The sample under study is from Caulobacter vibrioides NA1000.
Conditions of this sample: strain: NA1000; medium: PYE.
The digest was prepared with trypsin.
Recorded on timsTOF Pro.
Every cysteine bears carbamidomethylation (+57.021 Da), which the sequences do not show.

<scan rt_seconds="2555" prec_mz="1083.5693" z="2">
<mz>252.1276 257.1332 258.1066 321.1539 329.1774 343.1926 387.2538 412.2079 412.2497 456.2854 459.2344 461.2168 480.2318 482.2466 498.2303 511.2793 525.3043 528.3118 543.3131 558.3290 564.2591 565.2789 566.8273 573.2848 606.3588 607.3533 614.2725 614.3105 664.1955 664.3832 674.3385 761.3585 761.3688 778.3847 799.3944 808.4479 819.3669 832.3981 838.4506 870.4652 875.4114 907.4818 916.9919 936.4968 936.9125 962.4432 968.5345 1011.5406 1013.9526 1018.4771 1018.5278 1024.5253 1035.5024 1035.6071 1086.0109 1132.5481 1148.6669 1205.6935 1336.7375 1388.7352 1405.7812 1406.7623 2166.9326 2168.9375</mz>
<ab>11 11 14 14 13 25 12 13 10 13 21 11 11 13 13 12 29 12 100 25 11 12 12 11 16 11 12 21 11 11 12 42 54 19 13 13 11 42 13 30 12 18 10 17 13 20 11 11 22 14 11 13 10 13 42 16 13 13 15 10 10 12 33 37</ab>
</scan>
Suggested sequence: LQTLSPPAQVIGEAPATSSVAE
Confidence in the match: 90%
Precursor error: +1.1 ppm | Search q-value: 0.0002 | Source protein: Phospho-2-dehydro-3-deoxyheptonate aldolase (CCNA_01463, A0A0H3C6M7) | Precursor neutral mass: 2165.124 Da | Specificity: one end was not made by the enzyme
Fragment annotation: 543.31 = b5+ | 761.37 = y8+ | 832.40 = y9+ | 525.30 = b5-H2O+ | 343.19 = b3+ | 936.50 = b9+ | 606.36 = internal-PPAQVI | 1018.48 = y11+ | 258.11 = internal-GEA | 1148.67 = b11+ | 1205.69 = b12+ | 456.29 = b4+ | 808.45 = b8+ | 1388.74 = b14-NH3+ | 1405.78 = b14+